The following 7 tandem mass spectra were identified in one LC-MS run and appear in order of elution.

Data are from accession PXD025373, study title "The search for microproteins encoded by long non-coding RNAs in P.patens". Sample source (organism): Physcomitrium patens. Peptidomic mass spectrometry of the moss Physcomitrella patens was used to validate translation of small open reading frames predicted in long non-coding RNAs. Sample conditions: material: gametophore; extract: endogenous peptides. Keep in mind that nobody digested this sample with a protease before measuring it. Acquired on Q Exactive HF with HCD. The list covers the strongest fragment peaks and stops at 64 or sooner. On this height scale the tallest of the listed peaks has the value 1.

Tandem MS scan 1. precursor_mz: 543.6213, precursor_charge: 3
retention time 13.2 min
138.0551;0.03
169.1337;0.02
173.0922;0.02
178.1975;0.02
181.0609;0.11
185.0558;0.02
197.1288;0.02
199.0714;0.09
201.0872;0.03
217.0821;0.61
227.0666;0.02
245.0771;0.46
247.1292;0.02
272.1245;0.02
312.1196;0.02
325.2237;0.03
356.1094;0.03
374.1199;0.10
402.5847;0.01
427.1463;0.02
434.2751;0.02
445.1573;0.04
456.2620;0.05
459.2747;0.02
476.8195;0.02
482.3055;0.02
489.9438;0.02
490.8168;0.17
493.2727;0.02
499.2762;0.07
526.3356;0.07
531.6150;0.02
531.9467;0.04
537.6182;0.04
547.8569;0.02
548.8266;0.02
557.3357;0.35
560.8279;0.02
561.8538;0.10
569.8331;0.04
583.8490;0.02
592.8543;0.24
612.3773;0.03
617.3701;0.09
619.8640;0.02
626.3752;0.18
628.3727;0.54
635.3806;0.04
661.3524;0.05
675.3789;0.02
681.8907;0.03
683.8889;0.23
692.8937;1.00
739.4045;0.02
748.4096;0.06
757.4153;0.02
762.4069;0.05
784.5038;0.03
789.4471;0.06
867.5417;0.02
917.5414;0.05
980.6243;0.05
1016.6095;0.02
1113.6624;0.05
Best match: DEEAAPVKKTKNALD (99%)
Explained intensity: 74%
Observed mass: 1627.842 Da
Identified fragments: 169.1337 -> internal PV-CO | 173.0922 -> internal EA-CO | 197.1288 -> internal PV | 201.0872 -> internal EA | 217.0821 -> a2 | 227.0666 -> b2-H2O | 245.0771 -> b2 | 247.1292 -> y2 | 272.1245 -> internal EAA | 325.2237 -> internal PVK | 356.1094 -> b3-H2O | 374.1199 -> b3 | 427.1463 -> b4-H2O | 445.1573 -> b4 | 459.2747 -> y8++ | 537.6182 -> p-H2O+++ | 548.8266 -> y10-NH3++ | 557.3357 -> y10++ | 583.8490 -> y11-H2O++ | 592.8543 -> y11++ | 619.8640 -> y12-NH3++ | 628.3727 -> y12++ | 661.3524 -> y6 | 683.8889 -> y13-H2O++ | 692.8937 -> y13++ | 739.4045 -> b14-H2O++ | 748.4096 -> b14++ | 757.4153 -> y14++ | 789.4471 -> y7 | 917.5414 -> y8 | 1016.6095 -> y9 | 1113.6624 -> y10

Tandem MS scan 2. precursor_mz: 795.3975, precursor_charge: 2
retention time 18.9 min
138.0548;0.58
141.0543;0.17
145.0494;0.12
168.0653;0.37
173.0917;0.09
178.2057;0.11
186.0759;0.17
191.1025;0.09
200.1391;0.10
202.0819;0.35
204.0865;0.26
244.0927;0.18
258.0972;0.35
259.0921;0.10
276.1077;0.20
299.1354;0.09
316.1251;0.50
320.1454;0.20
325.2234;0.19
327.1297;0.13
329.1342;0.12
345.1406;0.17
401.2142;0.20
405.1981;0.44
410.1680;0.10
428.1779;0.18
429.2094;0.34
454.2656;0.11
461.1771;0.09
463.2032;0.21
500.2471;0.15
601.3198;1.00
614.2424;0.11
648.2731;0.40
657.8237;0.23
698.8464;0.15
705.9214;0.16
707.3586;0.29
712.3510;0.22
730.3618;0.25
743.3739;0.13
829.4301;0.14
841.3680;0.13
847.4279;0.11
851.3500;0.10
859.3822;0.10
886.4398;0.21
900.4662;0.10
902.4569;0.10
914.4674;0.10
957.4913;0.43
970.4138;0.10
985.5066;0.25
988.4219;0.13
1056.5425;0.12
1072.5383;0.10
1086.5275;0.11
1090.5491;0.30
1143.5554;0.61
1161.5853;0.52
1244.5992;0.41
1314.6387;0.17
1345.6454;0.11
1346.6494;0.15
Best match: SNNIASGVKSNAGNVAS (99%)
Explained intensity: 27%
Observed mass: 1588.780 Da
Identified fragments: 202.0819 -> b2 | 316.1251 -> b3 | 401.2142 -> a4 | 429.2094 -> b4 | 500.2471 -> b5 | 657.8237 -> b14++ | 698.8464 -> b15-NH3++ | 707.3586 -> b15++ | 743.3739 -> b8 | 847.4279 -> y9 | 985.5066 -> y11-H2O | 1072.5383 -> b11 | 1090.5491 -> y12 | 1161.5853 -> y13 | 1314.6387 -> b14
Likely also present: GDATTGEGAVEPVKEE, charge 2, m/z 794.87; its peaks: 244.0927 -> b3 | 345.1406 -> b4 | 405.1981 -> y3 | 601.3198 -> y5 | 730.3618 -> y6 | 829.4301 -> y7 | 859.3822 -> b10 | 900.4662 -> y8 | 957.4913 -> y9 | 988.4219 -> b11 | 1086.5275 -> y10 | 1143.5554 -> y11 | 1244.5992 -> y12 | 1345.6454 -> y13

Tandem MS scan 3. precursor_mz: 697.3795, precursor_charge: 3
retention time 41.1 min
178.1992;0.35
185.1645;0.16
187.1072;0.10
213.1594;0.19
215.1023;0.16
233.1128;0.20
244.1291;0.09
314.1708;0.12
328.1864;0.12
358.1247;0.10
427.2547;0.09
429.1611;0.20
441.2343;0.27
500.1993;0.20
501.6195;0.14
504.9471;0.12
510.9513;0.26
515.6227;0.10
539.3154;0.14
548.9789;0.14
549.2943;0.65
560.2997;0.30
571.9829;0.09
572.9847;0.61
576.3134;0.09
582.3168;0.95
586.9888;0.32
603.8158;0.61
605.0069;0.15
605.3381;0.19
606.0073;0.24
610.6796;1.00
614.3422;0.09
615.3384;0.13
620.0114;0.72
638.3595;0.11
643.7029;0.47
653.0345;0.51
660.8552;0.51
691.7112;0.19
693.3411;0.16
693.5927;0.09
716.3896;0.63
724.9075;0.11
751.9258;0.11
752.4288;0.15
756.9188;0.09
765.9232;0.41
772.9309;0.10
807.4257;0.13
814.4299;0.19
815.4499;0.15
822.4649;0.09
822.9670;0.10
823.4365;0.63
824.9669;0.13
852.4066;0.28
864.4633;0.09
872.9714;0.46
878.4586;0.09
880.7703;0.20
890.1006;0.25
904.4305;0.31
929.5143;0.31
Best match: VRSRFSASVESPKVDVIVD (90%)
Explained intensity: 27%
Observed mass: 2089.117 Da
Identified fragments: 215.1023 -> y2-H2O | 233.1128 -> y2 | 314.1708 -> internal VDV | 328.1864 -> y3-H2O | 427.2547 -> y4-H2O | 539.3154 -> internal PKVDV | 603.8158 -> b11++ | 691.7112 -> p-NH3+++ | 716.3896 -> b13++ | 756.9188 -> b14-H2O++ | 765.9232 -> b14++ | 814.4299 -> b15-H2O++ | 823.4365 -> b15++ | 864.4633 -> b16-NH3++ | 872.9714 -> b16++ | 929.5143 -> b17++

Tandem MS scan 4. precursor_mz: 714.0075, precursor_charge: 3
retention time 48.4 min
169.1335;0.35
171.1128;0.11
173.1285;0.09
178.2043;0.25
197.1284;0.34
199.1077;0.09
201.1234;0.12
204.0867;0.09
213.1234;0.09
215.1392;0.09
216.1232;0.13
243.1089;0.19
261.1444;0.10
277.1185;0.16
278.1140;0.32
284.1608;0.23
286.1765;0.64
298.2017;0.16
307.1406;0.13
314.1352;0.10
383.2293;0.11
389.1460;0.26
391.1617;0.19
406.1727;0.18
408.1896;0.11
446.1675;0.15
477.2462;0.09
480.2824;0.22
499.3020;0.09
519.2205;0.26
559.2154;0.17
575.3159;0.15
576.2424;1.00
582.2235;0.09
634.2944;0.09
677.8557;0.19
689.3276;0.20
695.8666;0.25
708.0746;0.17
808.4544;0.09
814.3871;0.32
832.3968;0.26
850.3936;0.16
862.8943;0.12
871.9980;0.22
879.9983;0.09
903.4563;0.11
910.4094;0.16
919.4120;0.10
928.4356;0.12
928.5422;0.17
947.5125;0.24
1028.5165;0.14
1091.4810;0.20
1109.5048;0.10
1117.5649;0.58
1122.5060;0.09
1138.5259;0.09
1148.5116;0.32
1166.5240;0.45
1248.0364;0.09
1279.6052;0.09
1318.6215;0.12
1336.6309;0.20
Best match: [Acetyl]-AYNQGLGGGYPNSHPTPTPVA (90%)
Explained intensity: 32%
Observed mass: 2139.001 Da
Identified fragments: 171.1128 -> y2-H2O | 277.1185 -> b2 | 278.1140 -> internal GGY | 286.1765 -> y3 | 391.1617 -> b3 | 406.1727 -> internal YNQ | 519.2205 -> b4 | 559.2154 -> b5-NH3 | 576.2424 -> b5 | 634.2944 -> internal PNSHPT | 689.3276 -> b6 | 919.4120 -> b18-NH3++ | 1117.5649 -> y11

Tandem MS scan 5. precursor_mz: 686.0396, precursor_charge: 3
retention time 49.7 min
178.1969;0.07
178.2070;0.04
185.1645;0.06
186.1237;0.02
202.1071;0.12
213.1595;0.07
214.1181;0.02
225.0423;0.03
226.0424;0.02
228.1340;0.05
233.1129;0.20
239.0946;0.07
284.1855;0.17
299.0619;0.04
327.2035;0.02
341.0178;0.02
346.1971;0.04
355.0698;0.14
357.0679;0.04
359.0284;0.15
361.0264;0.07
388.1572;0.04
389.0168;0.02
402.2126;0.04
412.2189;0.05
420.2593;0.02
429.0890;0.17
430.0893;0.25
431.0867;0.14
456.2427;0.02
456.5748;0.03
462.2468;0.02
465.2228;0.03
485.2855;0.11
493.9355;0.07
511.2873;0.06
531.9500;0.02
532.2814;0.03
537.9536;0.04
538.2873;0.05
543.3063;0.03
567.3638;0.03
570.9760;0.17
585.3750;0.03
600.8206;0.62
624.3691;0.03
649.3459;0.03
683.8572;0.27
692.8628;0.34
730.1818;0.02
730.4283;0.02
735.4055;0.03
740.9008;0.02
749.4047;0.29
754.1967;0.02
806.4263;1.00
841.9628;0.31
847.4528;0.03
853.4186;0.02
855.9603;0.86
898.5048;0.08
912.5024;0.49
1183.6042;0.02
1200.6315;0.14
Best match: VRSRLSASVEDPSLNVIVD (90%)
Explained intensity: 63%
Observed mass: 2055.097 Da
Identified fragments: 185.1645 -> internal VI-CO | 186.1237 -> internal NV-CO | 213.1595 -> internal VI | 214.1181 -> internal NV | 228.1340 -> internal LN | 233.1129 -> y2 | 327.2035 -> internal LNV | 346.1971 -> y3 | 412.2189 -> internal PSLN | 511.2873 -> internal PSLNV | 543.3063 -> b10++ | 600.8206 -> b11++ | 624.3691 -> internal PSLNVI | 649.3459 -> b12++ | 683.8572 -> b13-H2O++ | 692.8628 -> b13++ | 749.4047 -> b14++ | 806.4263 -> b15++ | 847.4528 -> b16-NH3++ | 855.9603 -> b16++ | 912.5024 -> b17++ | 1183.6042 -> b11-NH3 | 1200.6315 -> b11

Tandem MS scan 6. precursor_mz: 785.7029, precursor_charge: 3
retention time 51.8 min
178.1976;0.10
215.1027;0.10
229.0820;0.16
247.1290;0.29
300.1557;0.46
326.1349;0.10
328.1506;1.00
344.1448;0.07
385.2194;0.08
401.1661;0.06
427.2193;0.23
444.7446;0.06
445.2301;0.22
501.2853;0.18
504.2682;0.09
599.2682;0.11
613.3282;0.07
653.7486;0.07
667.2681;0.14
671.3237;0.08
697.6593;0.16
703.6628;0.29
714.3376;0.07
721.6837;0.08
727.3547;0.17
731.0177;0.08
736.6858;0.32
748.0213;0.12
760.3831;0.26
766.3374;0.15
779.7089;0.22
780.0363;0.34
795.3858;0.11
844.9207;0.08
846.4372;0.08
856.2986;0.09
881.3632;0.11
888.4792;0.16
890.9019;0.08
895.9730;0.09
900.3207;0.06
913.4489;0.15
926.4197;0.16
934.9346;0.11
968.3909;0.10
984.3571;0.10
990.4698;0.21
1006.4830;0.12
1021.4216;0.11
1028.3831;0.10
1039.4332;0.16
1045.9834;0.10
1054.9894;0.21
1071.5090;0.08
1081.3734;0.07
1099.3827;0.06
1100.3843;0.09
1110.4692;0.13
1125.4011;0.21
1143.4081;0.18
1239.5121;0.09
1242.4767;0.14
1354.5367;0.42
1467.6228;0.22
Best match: [Acetyl]-ATEGEHVDSAAEDLKNAAKEVE (99%)
Explained intensity: 45%
Observed mass: 2354.087 Da
Identified fragments: 215.1027 -> b2 | 247.1290 -> y2 | 326.1349 -> b3-H2O | 344.1448 -> b3 | 385.2194 -> internal KNAA | 401.1661 -> b4 | 444.7446 -> y8++ | 501.2853 -> y9++ | 504.2682 -> y4 | 667.2681 -> b6 | 671.3237 -> y19+++ | 714.3376 -> y20+++ | 748.0213 -> y21+++ | 760.3831 -> y7 | 766.3374 -> b7 | 795.3858 -> y15++ | 844.9207 -> y16++ | 881.3632 -> b8 | 888.4792 -> y8 | 890.9019 -> b17++ | 913.4489 -> y17++ | 926.4197 -> b18++ | 968.3909 -> b9 | 990.4698 -> b19++ | 1006.4830 -> y19++ | 1021.4216 -> b10-H2O | 1039.4332 -> b10 | 1045.9834 -> b20-H2O++ | 1054.9894 -> b20++ | 1110.4692 -> b11 | 1239.5121 -> b12 | 1354.5367 -> b13 | 1467.6228 -> b14

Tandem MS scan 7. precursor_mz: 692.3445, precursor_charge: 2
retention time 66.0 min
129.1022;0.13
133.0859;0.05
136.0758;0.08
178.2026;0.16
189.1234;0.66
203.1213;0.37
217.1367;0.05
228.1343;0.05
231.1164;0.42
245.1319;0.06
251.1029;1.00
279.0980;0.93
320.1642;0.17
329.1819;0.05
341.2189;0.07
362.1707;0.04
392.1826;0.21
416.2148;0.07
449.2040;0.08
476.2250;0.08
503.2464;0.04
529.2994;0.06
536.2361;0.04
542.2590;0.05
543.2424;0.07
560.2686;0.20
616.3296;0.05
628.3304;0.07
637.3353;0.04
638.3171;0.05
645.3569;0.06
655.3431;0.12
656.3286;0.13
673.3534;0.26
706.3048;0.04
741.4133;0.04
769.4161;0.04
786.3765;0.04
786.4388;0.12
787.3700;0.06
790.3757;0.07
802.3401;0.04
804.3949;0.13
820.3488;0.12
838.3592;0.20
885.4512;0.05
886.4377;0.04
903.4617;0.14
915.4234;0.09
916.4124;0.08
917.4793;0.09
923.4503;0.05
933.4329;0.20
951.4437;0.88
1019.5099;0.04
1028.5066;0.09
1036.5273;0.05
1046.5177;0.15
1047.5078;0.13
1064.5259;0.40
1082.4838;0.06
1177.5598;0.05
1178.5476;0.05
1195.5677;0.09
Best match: DYIGSSTNLIMVA (99%)
Explained intensity: 71%
Observed mass: 1382.674 Da
Identified fragments: 136.0758 -> imm. Y | 189.1234 -> y2 | 203.1213 -> internal MV-CO | 217.1367 -> internal IM-CO | 228.1343 -> internal NL | 231.1164 -> internal MV | 245.1319 -> internal IM | 251.1029 -> a2 | 279.0980 -> b2 | 320.1642 -> y3 | 329.1819 -> internal TNL | 341.2189 -> internal NLI | 392.1826 -> b3 | 416.2148 -> internal STNL | 449.2040 -> b4 | 536.2361 -> b5 | 706.3048 -> b7-H2O | 820.3488 -> b8-H2O | 838.3592 -> b8 | 917.4793 -> y9-H2O | 923.4503 -> a9 | 933.4329 -> b9-H2O | 951.4437 -> b9 | 1036.5273 -> a10 | 1046.5177 -> b10-H2O | 1047.5078 -> b10-NH3 | 1064.5259 -> b10 | 1177.5598 -> b11-H2O | 1178.5476 -> b11-NH3 | 1195.5677 -> b11